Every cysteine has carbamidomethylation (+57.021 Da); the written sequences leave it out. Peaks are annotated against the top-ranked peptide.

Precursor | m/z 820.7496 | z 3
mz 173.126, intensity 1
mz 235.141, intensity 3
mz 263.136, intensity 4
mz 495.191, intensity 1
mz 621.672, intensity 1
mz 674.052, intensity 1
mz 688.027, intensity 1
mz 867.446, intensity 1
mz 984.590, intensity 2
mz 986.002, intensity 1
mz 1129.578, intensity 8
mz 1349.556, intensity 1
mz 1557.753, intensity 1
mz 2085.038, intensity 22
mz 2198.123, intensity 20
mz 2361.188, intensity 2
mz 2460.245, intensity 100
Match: unassigned

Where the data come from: The sample was obtained from Cuniculiplasma divulgatum. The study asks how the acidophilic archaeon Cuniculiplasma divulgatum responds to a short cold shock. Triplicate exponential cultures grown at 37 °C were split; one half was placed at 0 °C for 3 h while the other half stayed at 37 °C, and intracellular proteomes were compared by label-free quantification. Conditions of this sample: strain: S5 (JCM 30642T); material: cells; medium: modified DSMZ medium 88. The digesting enzyme was trypsin.